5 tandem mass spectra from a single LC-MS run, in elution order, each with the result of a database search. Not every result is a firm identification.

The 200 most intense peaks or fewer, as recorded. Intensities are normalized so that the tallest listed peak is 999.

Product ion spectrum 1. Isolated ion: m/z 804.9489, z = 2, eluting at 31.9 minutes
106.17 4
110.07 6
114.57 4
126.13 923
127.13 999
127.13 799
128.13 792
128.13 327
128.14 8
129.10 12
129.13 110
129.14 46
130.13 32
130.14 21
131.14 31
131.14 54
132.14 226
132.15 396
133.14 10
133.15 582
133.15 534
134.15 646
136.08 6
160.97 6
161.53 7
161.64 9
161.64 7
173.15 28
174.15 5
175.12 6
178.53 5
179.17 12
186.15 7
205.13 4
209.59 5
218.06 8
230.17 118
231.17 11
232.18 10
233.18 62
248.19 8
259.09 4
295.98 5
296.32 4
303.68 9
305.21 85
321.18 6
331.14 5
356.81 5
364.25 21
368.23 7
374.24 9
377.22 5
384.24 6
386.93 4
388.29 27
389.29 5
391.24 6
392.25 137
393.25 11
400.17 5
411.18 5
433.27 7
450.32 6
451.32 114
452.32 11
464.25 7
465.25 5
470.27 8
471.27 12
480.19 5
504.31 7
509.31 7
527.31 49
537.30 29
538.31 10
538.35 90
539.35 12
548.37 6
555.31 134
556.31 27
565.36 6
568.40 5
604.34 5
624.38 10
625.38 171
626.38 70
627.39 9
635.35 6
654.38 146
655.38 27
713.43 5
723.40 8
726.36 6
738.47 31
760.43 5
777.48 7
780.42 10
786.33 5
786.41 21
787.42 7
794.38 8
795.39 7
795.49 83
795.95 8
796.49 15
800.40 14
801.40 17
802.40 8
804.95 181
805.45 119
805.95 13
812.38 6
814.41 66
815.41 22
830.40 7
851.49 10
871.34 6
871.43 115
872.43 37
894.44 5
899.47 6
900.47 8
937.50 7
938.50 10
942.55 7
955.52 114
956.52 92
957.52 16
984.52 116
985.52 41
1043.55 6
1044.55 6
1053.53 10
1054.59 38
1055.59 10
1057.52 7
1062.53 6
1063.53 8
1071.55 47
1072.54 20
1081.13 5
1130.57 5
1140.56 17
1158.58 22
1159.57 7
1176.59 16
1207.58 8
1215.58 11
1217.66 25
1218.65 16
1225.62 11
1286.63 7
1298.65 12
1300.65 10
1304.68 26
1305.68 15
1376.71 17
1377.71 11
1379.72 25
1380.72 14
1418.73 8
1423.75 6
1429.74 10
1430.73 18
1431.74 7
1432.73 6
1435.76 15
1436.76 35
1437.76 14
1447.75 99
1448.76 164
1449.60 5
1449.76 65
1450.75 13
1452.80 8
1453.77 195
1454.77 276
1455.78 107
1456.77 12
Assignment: [TMTpro]-SYVC[Carbamidomethyl]GISSK[TMTpro] 99%
Formula: C58[13C]14H119N13[15N]4O21S
Organism: Homo sapiens
Measured neutral mass: 1607.883 Da
Explained peaks: 126.13: reporter ion, 127.13: reporter ion, 127.13: reporter ion, 128.13: reporter ion, 128.13: reporter ion, 128.14: reporter ion, 129.13: reporter ion, 129.14: reporter ion, 130.13: reporter ion, 130.14: reporter ion, 131.14: reporter ion, 131.14: reporter ion, 132.14: reporter ion, 132.15: reporter ion, 133.14: reporter ion, 133.15: reporter ion, 133.15: reporter ion, 134.15: reporter ion, 136.08: imm. Y, 218.06: int C[Carbamidomethyl]G, 305.21: intact tag, 331.14: int C[Carbamidomethyl]GI, 364.25: a1, 392.25: b1, 393.25: b1 iso1, 451.32: y1, 452.32: y1 iso1, 480.19: int YVC[Carbamidomethyl]G, 527.31: a2, 537.30: b2-H2O, 538.35: y2, 539.35: y2 iso1, 555.31: b2, 556.31: b2 iso1, 625.38: y3, 626.38: y3 iso1, 627.39: y3 iso2, 654.38: b3, 655.38: b3 iso1, 738.47: y4, 777.48: y5-H2O, 786.41: a4, 787.42: a4 iso1, 795.49: y5, 795.95: prec-H2O²⁺, 796.49: y5 iso1, 804.95: prec²⁺, 805.45: prec²⁺ iso1, 805.95: prec²⁺ iso2, 814.41: b4, 815.41: b4 iso1, 871.43: b5, 872.43: b5 iso1, 938.50: y6-NH3, 955.52: y6, 956.52: a6, 957.52: a6 iso1, 984.52: b6, 985.52: b6 iso1, 1043.55: a7, 1044.55: a7 iso1, 1053.53: b7-H2O, 1054.59: y7, 1055.59: y7 iso1, 1071.55: b7, 1072.54: b7 iso1, 1140.56: b8-H2O, 1158.58: b8, 1159.57: b8 iso1, 1217.66: y8

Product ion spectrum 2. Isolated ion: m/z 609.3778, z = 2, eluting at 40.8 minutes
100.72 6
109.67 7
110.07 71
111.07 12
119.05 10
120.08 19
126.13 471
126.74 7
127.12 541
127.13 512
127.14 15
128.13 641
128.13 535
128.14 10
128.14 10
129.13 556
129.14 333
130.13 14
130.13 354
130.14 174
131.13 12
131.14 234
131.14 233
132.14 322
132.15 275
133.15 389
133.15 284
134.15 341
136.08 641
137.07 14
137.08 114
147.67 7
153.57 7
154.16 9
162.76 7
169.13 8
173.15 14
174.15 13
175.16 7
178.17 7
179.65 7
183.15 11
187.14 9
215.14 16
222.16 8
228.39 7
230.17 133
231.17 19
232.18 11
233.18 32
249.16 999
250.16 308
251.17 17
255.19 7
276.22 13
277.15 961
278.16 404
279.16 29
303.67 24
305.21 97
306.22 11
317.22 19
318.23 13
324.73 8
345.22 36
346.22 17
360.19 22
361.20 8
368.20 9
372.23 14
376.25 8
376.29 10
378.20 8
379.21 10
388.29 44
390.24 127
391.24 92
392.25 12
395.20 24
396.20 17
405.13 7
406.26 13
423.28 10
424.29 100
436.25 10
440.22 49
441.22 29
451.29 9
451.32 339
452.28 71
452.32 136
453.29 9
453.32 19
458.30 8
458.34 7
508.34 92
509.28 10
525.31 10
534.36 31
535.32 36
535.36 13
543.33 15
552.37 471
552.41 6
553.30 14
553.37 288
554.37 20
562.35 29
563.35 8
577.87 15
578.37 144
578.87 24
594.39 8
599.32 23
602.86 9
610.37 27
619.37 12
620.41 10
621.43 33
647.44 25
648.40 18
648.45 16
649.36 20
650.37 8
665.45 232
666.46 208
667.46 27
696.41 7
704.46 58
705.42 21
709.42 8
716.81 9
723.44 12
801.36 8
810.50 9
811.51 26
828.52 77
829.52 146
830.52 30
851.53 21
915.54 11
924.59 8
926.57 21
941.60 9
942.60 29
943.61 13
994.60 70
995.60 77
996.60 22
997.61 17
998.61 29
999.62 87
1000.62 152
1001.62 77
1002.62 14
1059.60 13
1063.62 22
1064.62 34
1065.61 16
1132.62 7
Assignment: IYLYLTK[TMTpro] 95%
Formula: C54[13C]7H97N9[15N]2O14
Organism: Homo sapiens
Measured neutral mass: 1216.741 Da
Explained peaks: 126.13: reporter ion, 127.12: reporter ion, 127.13: reporter ion, 127.14: reporter ion, 128.13: reporter ion, 128.13: reporter ion, 128.14: reporter ion, 128.14: reporter ion, 129.13: reporter ion, 129.14: reporter ion, 130.13: reporter ion, 130.13: reporter ion, 130.14: reporter ion, 131.13: reporter ion, 131.14: reporter ion, 131.14: reporter ion, 132.14: reporter ion, 132.15: reporter ion, 133.15: reporter ion, 133.15: reporter ion, 134.15: reporter ion, 136.08: imm. Y, 137.08: imm. Y iso1, 187.14: int LT-CO, 215.14: int LT, 249.16: a2, 250.16: a2 iso1, 251.17: a2 iso2, 277.15: b2, 278.16: b2 iso1, 279.16: b2 iso2, 305.21: intact tag, 306.22: intact tag iso1, 360.19: int YLT-H2O, 361.20: int YLT-H2O iso1, 372.23: b3-H2O, 378.20: int YLT, 390.24: b3, 440.22: int YLY, 441.22: int YLY iso1, 451.32: y1, 452.32: y1 iso1, 453.32: y1 iso2, 525.31: a4, 534.36: y2-H2O, 535.36: y2-H2O iso1, 552.37: y2, 553.30: b4, 553.37: y2 iso1, 554.37: y2 iso2, 647.44: y3-H2O, 648.45: y3-H2O iso1, 665.45: y3, 810.50: y4-H2O, 828.52: y4, 941.60: y5

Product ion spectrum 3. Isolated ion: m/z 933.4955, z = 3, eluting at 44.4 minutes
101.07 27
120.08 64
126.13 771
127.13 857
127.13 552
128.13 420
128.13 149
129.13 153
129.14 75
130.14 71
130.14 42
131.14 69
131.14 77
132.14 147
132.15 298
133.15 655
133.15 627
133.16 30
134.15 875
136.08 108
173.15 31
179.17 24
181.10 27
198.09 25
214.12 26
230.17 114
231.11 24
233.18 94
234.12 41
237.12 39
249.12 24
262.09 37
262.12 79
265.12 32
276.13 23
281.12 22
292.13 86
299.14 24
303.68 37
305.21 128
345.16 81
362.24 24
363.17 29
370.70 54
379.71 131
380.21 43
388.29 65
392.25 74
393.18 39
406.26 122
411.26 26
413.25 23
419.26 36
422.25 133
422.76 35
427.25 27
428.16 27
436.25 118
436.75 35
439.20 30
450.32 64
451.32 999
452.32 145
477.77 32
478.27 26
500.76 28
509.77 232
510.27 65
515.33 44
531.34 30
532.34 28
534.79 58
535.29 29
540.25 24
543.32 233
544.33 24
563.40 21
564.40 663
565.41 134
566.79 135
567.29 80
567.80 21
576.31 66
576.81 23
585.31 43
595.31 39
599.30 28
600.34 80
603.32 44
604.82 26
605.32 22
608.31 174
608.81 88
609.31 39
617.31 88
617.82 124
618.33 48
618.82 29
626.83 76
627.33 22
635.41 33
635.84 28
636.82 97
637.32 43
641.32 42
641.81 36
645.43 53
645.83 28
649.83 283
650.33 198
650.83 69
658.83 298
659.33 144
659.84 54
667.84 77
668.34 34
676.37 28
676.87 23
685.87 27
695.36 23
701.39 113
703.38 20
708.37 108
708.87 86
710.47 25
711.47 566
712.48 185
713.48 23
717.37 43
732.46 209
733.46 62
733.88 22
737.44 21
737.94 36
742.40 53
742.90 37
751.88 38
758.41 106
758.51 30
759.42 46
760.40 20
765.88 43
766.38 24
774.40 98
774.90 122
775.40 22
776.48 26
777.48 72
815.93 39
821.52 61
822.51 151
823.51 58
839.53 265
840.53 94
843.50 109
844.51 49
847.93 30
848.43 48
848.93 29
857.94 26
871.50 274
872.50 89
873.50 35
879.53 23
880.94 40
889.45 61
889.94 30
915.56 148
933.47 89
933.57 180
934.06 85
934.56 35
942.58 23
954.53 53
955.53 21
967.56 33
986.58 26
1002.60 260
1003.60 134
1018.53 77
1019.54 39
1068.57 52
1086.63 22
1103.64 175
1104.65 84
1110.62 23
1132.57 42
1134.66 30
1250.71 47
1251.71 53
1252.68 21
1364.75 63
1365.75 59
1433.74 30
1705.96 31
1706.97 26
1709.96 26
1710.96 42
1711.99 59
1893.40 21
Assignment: [TMTpro]-THGTGIM[Oxidation]NTTVNFTYQFLK[TMTpro] via the M+1 peak 70%; else [TMTpro]-THGTGIM[Oxidation]NTTVN[Deamidated]FTYQFLK[TMTpro] 15%
Deamidation and a 13C precursor both add about 1 Da.
Organism: Homo sapiens
Measured neutral mass: 2797.465 Da (M+1 peak)
Explained peaks under the best match: 101.07: imm. Q, 120.08: imm. F, 126.13: reporter ion, 127.13: reporter ion, 127.13: reporter ion, 128.13: reporter ion, 128.13: reporter ion, 129.13: reporter ion, 129.14: reporter ion, 130.14: reporter ion, 130.14: reporter ion, 131.14: reporter ion, 131.14: reporter ion, 132.14: reporter ion, 132.15: reporter ion, 133.15: reporter ion, 133.15: reporter ion, 133.16: reporter ion, 134.15: reporter ion, 136.08: imm. Y, 214.12: int VN, 231.11: int FT-H2O, 234.12: int NF-CO, 237.12: int TY-CO, 249.12: int FT, 262.09: int M[Oxidation]N, 262.12: int NF, 265.12: int TY, 276.13: int QF, 292.13: int YQ, 305.21: intact tag, 345.16: int NFT-H2O, 363.17: int NFT, 370.70: b5-H2O²⁺, 379.71: b5²⁺, 380.21: b5²⁺ iso1, 393.18: int TYQ, 406.26: b1, 427.25: b6-H2O²⁺, 436.25: b6²⁺, 436.75: b6²⁺ iso1, 439.20: int YQF, 451.32: y1, 452.32: y1 iso1, 500.76: b7-H2O²⁺, 509.77: b7²⁺, 510.27: b7²⁺ iso1, 515.33: a2, 540.25: int FTYQ, 543.32: b2, 544.33: b2 iso1, 564.40: y2, 565.41: y2 iso1, 566.79: b8²⁺, 567.29: b8²⁺ iso1, 567.80: b8²⁺ iso2, 600.34: b3, 608.31: b9-H2O²⁺, 608.81: b9-H2O²⁺ iso1, 609.31: b9-H2O²⁺ iso2, 617.31: b9²⁺, 658.83: b10-H2O²⁺, 659.33: b10-H2O²⁺ iso1, 659.84: b10-H2O²⁺ iso2, 667.84: b10²⁺, 668.34: b10²⁺ iso1, 701.39: b4, 708.37: b11-H2O²⁺, 708.87: b11-H2O²⁺ iso1, 711.47: y3, 712.48: y3 iso1, 713.48: y3 iso2, 717.37: b11²⁺, 758.41: b5, 759.42: b5 iso1, 765.88: b12-NH3²⁺, 766.38: b12-NH3²⁺ iso1, 774.40: b12²⁺, 774.90: b12²⁺ iso1, 775.40: b12²⁺ iso2, 821.52: y4-H2O, 822.51: y4-NH3, 823.51: y4-NH3 iso1, 839.53: y4, 840.53: y4 iso1, 843.50: a6, 844.51: a6 iso1, 847.93: b13²⁺, 848.43: b13²⁺ iso1, 848.93: b13²⁺ iso2, 871.50: b6, 872.50: b6 iso1, 873.50: b6 iso2, 889.45: b14-H2O²⁺, 889.94: b14-H2O²⁺ iso1, 954.53: b7-CH4SO, 955.53: b7-CH4SO iso1, 1002.60: y5, 1003.60: y5 iso1, 1018.53: b7, 1019.54: b7 iso1, 1068.57: b8-CH4SO, 1103.64: y6, 1104.65: y6 iso1, 1132.57: b8, 1250.71: y7, 1251.71: y7 iso1, 1364.75: y8, 1365.75: y8 iso1, 1433.74: b11

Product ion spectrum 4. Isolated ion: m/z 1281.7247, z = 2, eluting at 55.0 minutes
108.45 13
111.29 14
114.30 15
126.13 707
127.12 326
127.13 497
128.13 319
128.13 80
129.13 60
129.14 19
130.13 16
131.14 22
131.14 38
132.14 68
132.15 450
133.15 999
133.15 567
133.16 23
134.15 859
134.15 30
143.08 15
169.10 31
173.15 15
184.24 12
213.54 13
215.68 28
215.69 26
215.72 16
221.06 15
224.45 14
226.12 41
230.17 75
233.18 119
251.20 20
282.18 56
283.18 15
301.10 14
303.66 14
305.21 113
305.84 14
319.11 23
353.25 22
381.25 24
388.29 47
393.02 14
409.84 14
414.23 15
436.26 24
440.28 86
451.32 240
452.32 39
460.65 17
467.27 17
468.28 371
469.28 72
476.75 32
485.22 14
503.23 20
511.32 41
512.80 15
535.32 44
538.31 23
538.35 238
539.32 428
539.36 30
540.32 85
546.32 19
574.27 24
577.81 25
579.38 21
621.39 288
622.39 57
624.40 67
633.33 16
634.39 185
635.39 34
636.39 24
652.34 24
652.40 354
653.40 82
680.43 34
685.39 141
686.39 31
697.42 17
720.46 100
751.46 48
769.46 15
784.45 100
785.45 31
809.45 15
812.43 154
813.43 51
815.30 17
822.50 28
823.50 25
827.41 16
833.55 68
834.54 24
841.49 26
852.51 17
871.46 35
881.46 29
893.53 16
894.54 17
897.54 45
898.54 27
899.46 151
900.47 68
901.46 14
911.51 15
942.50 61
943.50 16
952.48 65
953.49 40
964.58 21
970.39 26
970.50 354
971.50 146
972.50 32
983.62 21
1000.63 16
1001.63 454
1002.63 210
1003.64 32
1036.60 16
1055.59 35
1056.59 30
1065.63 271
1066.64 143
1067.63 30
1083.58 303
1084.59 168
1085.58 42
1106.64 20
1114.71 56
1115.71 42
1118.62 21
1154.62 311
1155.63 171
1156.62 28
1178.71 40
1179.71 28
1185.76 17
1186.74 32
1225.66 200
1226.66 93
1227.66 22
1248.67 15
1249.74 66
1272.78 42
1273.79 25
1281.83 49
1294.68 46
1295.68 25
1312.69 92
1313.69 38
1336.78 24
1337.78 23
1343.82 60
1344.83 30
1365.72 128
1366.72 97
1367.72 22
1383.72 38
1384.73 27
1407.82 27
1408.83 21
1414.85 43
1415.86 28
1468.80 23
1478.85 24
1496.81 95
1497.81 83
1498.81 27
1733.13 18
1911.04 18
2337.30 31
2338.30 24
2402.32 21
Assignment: [TMTpro]-YAIC[Carbamidomethyl]SALAASALPALVM[Oxidation]SK[TMTpro] via the M+1 peak 99%
Formula: C102[13C]14H195N23[15N]4O32S2
Organism: Homo sapiens
Measured neutral mass: 2561.435 Da (M+1 peak)
Explained peaks: 126.13: reporter ion, 127.12: reporter ion, 127.13: reporter ion, 128.13: reporter ion, 128.13: reporter ion, 129.13: reporter ion, 129.14: reporter ion, 130.13: reporter ion, 131.14: reporter ion, 131.14: reporter ion, 132.14: reporter ion, 132.15: reporter ion, 133.15: reporter ion, 133.15: reporter ion, 133.16: reporter ion, 134.15: reporter ion, 134.15: reporter ion, 169.10: int PA, 282.18: int ALP, 283.18: int ALP iso1, 301.10: int C[Carbamidomethyl]SA-H2O, 305.21: intact tag, 319.11: int C[Carbamidomethyl]SA, 381.25: int PALV, 440.28: a1, 451.32: y1, 452.32: y1 iso1, 468.28: b1, 469.28: b1 iso1, 511.32: a2, 538.35: y2, 539.32: b2, 539.36: y2 iso1, 540.32: b2 iso1, 621.39: y3-CH4SO, 622.39: y3-CH4SO iso1, 624.40: a3, 634.39: b3-H2O, 635.39: b3-H2O iso1, 636.39: b3-H2O iso2, 652.40: b3, 653.40: b3 iso1, 685.39: y3, 686.39: y3 iso1, 720.46: y4-CH4SO, 784.45: y4, 785.45: y4 iso1, 812.43: b4, 813.43: b4 iso1, 833.55: y5-CH4SO, 834.54: y5-CH4SO iso1, 871.46: a5, 881.46: b5-H2O, 897.54: y5, 898.54: y5 iso1, 899.46: b5, 900.47: b5 iso1, 942.50: a6, 943.50: a6 iso1, 952.48: b6-H2O, 953.49: b6-H2O iso1, 970.50: b6, 971.50: b6 iso1, 972.50: b6 iso2, 1001.63: y7-CH4SO, 1002.63: y7-CH4SO iso1, 1003.64: y7-CH4SO iso2, 1055.59: a7, 1056.59: a7 iso1, 1065.63: y7, 1066.64: y7 iso1, 1083.58: b7, 1084.59: b7 iso1, 1114.71: y8-CH4SO, 1115.71: y8-CH4SO iso1, 1154.62: b8, 1155.63: b8 iso1, 1178.71: y8, 1179.71: y8 iso1, 1185.76: y9-CH4SO, 1225.66: b9, 1226.66: b9 iso1, 1227.66: b9 iso2, 1272.78: y10-CH4SO, 1273.79: y10-CH4SO iso1, 1294.68: b10-H2O, 1295.68: b10-H2O iso1, 1312.69: b10, 1313.69: b10 iso1, 1336.78: y10, 1337.78: y10 iso1, 1343.82: y11-CH4SO, 1344.83: y11-CH4SO iso1, 1365.72: b11-H2O, 1366.72: b11-H2O iso1, 1367.72: b11-H2O iso2, 1383.72: b11, 1384.73: b11 iso1, 1407.82: y11, 1408.83: y11 iso1, 1414.85: y12-CH4SO, 1415.86: y12-CH4SO iso1, 1478.85: y12, 1496.81: b12, 1497.81: b12 iso1, 1498.81: b12 iso2

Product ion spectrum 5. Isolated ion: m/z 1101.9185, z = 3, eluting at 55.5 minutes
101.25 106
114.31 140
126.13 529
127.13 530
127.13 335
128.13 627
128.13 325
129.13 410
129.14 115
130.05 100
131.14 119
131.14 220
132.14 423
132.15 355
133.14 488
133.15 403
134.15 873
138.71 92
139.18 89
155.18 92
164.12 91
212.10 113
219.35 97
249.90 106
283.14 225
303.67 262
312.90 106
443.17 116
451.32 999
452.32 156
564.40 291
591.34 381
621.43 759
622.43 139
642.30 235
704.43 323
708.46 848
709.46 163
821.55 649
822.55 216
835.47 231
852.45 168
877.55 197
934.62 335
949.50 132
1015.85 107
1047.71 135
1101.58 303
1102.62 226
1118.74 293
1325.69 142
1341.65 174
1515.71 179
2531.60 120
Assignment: [TMTpro]-GTQLMNGTSM[Oxidation]SSPNAC[Carbamidomethyl]GGIALILSGLK[TMTpro] via the M+1 peak 95%
Formula: C127[13C]14H242N34[15N]4O45S3
Organism: Homo sapiens
Measured neutral mass: 3302.734 Da (M+1 peak)
Explained peaks: 126.13: reporter ion, 127.13: reporter ion, 127.13: reporter ion, 128.13: reporter ion, 128.13: reporter ion, 129.13: reporter ion, 129.14: reporter ion, 131.14: reporter ion, 131.14: reporter ion, 132.14: reporter ion, 132.15: reporter ion, 133.14: reporter ion, 133.15: reporter ion, 134.15: reporter ion, 212.10: int PN, 283.14: int PNA, 443.17: int PNAC[Carbamidomethyl], 451.32: y1, 452.32: y1 iso1, 564.40: y2, 591.34: b3, 621.43: y3, 622.43: y3 iso1, 704.43: b4, 708.46: y4, 709.46: y4 iso1, 821.55: y5, 822.55: y5 iso1, 835.47: b5, 934.62: y6, 949.50: b6, 1047.71: y7, 1101.58: prec³⁺, 1118.74: y8, 1341.65: b10, 1515.71: b12

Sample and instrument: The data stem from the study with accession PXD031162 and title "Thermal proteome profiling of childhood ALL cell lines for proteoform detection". Organism(s): Homo sapiens. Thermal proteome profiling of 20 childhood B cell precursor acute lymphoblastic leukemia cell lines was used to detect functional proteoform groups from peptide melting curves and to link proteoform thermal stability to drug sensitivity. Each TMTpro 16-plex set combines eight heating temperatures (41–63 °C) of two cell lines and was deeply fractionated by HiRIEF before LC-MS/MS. Sample conditions: material: cells; health: childhood B cell precursor acute lymphoblastic leukemia; extract: soluble protein after heat treatment; fraction: 56. Protease: trypsin. The instrument in this experiment was Q Exactive HF; ions were fragmented by HCD.